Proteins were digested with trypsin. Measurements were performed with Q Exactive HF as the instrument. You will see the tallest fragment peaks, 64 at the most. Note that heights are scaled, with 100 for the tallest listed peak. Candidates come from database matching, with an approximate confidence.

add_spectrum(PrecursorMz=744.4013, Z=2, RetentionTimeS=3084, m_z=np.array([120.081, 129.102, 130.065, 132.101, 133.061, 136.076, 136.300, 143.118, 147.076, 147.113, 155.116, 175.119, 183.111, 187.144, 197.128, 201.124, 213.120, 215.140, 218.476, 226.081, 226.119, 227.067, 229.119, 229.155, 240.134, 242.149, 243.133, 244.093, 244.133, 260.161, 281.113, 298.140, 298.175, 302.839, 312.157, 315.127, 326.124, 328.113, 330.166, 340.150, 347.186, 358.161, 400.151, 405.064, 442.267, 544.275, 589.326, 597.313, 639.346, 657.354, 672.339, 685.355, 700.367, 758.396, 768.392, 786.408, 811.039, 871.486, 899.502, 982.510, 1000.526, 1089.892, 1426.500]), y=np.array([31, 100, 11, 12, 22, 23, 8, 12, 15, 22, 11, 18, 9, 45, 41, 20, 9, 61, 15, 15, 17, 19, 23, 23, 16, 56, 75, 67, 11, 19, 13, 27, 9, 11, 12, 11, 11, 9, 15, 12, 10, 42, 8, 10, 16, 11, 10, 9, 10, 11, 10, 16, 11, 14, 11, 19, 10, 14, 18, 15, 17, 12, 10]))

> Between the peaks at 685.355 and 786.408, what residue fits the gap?
Spacing 101.053 -> threonine (T), residue mass 101.048.

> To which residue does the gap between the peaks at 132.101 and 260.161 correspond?
A difference of 128.060 is observed; it matches glutamine (Q), residue mass 128.059.

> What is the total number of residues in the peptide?
Length: 14 residues.

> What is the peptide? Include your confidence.
IEKAGGETLTLDQL
Probability correct: 0.99
Other possibilities: none

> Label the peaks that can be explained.
y1 132.101 | a2 215.140 | internal GGE-H2O 226.081 | y2-H2O 242.149 | b2 243.133 | internal GGE 244.093 | y2 260.161 | internal TLD-H2O 312.157 | internal TLD 330.166 | y3-NH3 358.161 | b4 442.267 | y5 589.326 | a7 657.354 | b7 685.355 | b8-H2O 768.392 | b8 786.408 | b10-H2O 982.510 | b10 1000.526

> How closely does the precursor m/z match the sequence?
A theoretical m/z of 744.4012 puts the error at +0.1 ppm.

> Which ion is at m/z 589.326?
Assignment for m/z 589.326: y5, i.e. the last 5 residues (TLDQL), charge 1+.